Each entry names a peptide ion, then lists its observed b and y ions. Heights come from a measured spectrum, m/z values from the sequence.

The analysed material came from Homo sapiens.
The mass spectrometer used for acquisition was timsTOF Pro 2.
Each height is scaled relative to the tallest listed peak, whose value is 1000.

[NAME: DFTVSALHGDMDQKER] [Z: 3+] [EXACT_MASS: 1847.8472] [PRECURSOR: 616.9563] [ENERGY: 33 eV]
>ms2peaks
* 263.103 (163) b2
* 304.162 (126) y2
* 364.150 (192) b3
* 436.219 (116) b8++
* 463.219 (70) b4
* 489.719 (293) y8++
* 550.251 (80) b5
* 558.249 (241) y9++
* 560.315 (216) y4
* 614.791 (156) y10++
* 650.309 (140) y11++
* 675.342 (93) y5
* 693.825 (1000) y12++
* 743.359 (574) y13++
* 793.883 (428) y14++
* 806.383 (72) y6
* 867.417 (95) y15++
* 921.409 (147) y7
* 978.431 (403) y8
* 1043.479 (88) b10
* 1115.490 (83) y9
* 1174.520 (83) b11
* 1228.574 (93) y10
* 1289.547 (13) b12
* 1386.643 (73) y12

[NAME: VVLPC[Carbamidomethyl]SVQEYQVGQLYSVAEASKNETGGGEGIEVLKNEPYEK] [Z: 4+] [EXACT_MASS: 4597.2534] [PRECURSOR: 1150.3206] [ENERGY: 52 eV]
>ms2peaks
* 312.228 (1000) b3
* 536.271 (614) y4
* 656.344 (252) b6
* 665.314 (527) y5
* 709.880 (614) y12++
* 755.412 (465) b7
* 779.357 (512) y6
* 907.452 (606) y7
* 1012.513 (449) b9
* 1020.536 (575) y8
* 1139.563 (551) y21++
* 1175.577 (590) b10
* 1239.603 (708) y23++
* 1275.122 (662) y24++
* 1324.656 (725) y25++
* 1325.663 (614) b24++
* 1361.731 (331) y11
* 1368.172 (653) y26++
* 1449.704 (268) y27++
* 1506.246 (299) y28++
* 1570.275 (693) y29++
* 1648.320 (583) y31++

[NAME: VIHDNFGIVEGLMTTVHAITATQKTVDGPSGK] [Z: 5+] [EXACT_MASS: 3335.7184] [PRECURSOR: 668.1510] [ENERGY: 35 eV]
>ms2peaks
* 204.134 (862) y2
* 388.219 (553) y4
* 498.269 (1000) b9++
* 560.267 (471) y6
* 579.289 (463) b5
* 591.301 (382) b11++
* 594.815 (553) y12++
* 659.336 (439) y7
* 713.363 (73) b13++
* 737.399 (780) y15++
* 760.384 (423) y8
* 783.378 (642) b7
* 805.928 (992) y16++
* 888.479 (447) y9
* 896.462 (537) b8
* 956.510 (805) y19++
* 967.993 (317) b18++
* 995.531 (927) b9
* 1022.031 (195) y20++
* 1124.573 (163) b10

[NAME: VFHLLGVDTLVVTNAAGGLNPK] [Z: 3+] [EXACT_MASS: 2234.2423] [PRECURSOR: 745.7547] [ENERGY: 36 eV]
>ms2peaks
* 244.166 (82) y2
* 358.208 (131) y3
* 384.203 (64) b3
* 421.230 (134) y9++
* 441.248 (111) b8++
* 471.293 (123) y4
* 471.754 (105) y10++
* 491.771 (335) b9++
* 497.287 (211) b4
* 521.288 (129) y11++
* 528.314 (179) y5
* 548.313 (472) b10++
* 570.822 (94) y12++
* 585.336 (757) y6
* 597.848 (419) b11++
* 610.371 (334) b5
* 627.364 (123) y13++
* 647.382 (278) b12++
* 656.373 (1000) y7
* 667.393 (197) b6
* 697.906 (412) b13++
* 727.410 (932) y8
* 754.927 (110) b14++
* 766.461 (286) b7
* 790.446 (275) b15++
* 841.453 (954) y9
* 854.475 (74) b17++
* 881.488 (201) b8
* 882.986 (24) b18++
* 939.528 (100) b19++
* 942.500 (768) y10
* 982.536 (601) b9
* 995.060 (126) y20++
* 996.549 (83) b20++
* 1041.569 (434) y11
* 1068.594 (77) y21++
* 1095.620 (322) b10
* 1140.637 (134) y12
* 1194.688 (291) b11
* 1253.721 (77) y13
* 1293.757 (74) b12
* 1394.804 (77) b13

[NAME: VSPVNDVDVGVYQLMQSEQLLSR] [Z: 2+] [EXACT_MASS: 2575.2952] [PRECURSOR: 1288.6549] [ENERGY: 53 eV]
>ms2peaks
* 711.367 (764) b7
* 826.394 (652) b8
* 925.463 (1000) b9
* 960.511 (618) y8
* 982.484 (438) b10
* 1081.552 (562) b11
* 1091.551 (101) y9
* 1594.826 (663) y13

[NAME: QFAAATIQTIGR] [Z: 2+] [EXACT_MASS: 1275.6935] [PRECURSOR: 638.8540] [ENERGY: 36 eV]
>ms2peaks
* 232.140 (122) y2
* 276.134 (129) b2
* 345.224 (212) y3
* 347.171 (427) b3
* 418.208 (237) b4
* 446.272 (430) y4
* 574.331 (336) y5
* 590.293 (232) b6
* 687.415 (361) y6
* 788.462 (1000) y7
* 831.436 (166) b8
* 859.500 (627) y8
* 930.537 (365) y9
* 1001.574 (740) y10
* 1102.589 (83) b11
* 1148.642 (223) y11

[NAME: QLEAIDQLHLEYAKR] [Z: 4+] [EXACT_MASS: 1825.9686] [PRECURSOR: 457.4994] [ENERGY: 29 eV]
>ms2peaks
* 303.214 (269) y2
* 371.193 (191) b3
* 374.251 (223) y3
* 442.230 (150) b4
* 458.754 (328) y7++
* 515.296 (351) y8++
* 537.314 (289) y4
* 555.314 (174) b5
* 579.325 (280) y9++
* 636.838 (1000) y10++
* 666.357 (636) y5
* 670.341 (206) b6
* 693.380 (388) y11++
* 727.370 (82) b12++
* 728.899 (163) y12++
* 779.441 (373) y6
* 916.500 (813) y7
* 1029.584 (108) y8
* 1272.670 (115) y10

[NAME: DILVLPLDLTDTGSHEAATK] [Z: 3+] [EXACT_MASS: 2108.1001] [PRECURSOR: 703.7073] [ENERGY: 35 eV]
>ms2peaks
* 229.118 (102) b2
* 248.160 (459) y2
* 319.198 (254) y3
* 342.202 (197) b3
* 390.235 (225) y4
* 441.271 (504) b4
* 451.222 (312) y9++
* 554.355 (312) b5
* 615.802 (394) y12++
* 651.408 (328) b6
* 656.336 (213) y6
* 673.315 (484) y13++
* 729.857 (316) y14++
* 743.368 (131) y7
* 778.384 (594) y15++
* 800.390 (111) y8
* 834.926 (1000) y16++
* 884.460 (332) y17++
* 901.437 (229) y9
* 941.002 (443) y18++
* 1016.464 (377) y10
* 1117.512 (389) y11
* 1230.596 (107) y12
* 1345.623 (271) y13

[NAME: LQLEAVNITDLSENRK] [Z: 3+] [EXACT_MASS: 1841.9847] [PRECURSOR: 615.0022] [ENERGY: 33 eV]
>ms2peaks
* 242.150 (555) b2
* 355.234 (533) b3
* 417.257 (405) y3
* 481.749 (555) y8++
* 484.277 (141) b4
* 538.291 (841) y9++
* 546.299 (234) y4
* 555.314 (317) b5
* 595.312 (1000) y10++
* 633.331 (775) y5
* 644.846 (370) y11++
* 654.382 (295) b6
* 680.365 (533) y12++
* 744.886 (577) y13++
* 746.416 (982) y6
* 768.425 (189) b7
* 801.428 (797) y14++
* 848.947 (339) b15++
* 861.442 (454) y7
* 865.458 (339) y15++
* 881.509 (308) b8
* 962.490 (903) y8
* 1075.574 (207) y9
* 1189.617 (225) y10
* 1288.686 (176) y11

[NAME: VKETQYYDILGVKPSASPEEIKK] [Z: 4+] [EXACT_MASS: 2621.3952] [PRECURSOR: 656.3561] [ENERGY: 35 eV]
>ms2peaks
* 275.208 (401) y2
* 357.213 (658) b3
* 372.219 (703) y6++
* 458.261 (233) b4
* 514.240 (218) b8++
* 517.334 (292) y4
* 543.295 (441) y10++
* 570.782 (599) b9++
* 586.320 (262) b5
* 607.343 (322) y11++
* 627.324 (292) b10++
* 646.377 (460) y5
* 685.388 (1000) y13++
* 705.369 (381) b12++
* 741.930 (416) y14++
* 743.430 (272) y6
* 749.383 (535) b6
* 798.472 (569) y15++
* 830.462 (307) y7
* 855.985 (540) y16++
* 896.978 (609) b16++
* 901.499 (609) y8
* 940.494 (129) b17++
* 988.531 (45) y9
* 1019.049 (426) y18++
* 1027.473 (639) b8
* 1085.584 (881) y10
* 1140.557 (203) b9
* 1310.663 (178) b11
* 1409.731 (104) b12

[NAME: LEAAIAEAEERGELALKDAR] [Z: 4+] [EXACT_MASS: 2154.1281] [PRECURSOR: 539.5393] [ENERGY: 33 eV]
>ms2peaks
* 243.134 (500) b2
* 246.156 (916) y2
* 314.171 (526) b3
* 361.183 (766) y3
* 385.208 (338) b4
* 393.745 (636) y7++
* 489.278 (474) y4
* 602.362 (364) y5
* 629.349 (636) y11++
* 673.399 (416) y6
* 693.870 (825) y12++
* 729.389 (1000) y13++
* 786.483 (461) y7
* 793.910 (994) y14++
* 829.429 (779) y15++
* 833.936 (234) b16++
* 885.971 (273) y16++
* 921.489 (532) y17++
* 957.008 (662) y18++
* 972.547 (487) y9

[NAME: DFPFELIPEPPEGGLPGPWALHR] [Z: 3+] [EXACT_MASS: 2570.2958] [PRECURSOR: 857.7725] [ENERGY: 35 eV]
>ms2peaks
* 360.155 (378) b3
* 467.256 (347) y8++
* 507.224 (267) b4
* 636.266 (490) b5
* 742.394 (383) y14++
* 749.350 (271) b6
* 779.431 (299) y6
* 806.915 (375) y15++
* 836.453 (263) y7
* 855.442 (1000) y16++
* 862.435 (351) b7
* 911.984 (279) y17++
* 933.505 (295) y8
* 968.526 (335) y18++
* 1033.047 (303) y19++
* 1088.530 (88) b9
* 1106.581 (354) y20++
* 1155.108 (366) y21++
* 1160.632 (96) y11
* 1185.583 (223) b10
* 1199.099 (231) b22++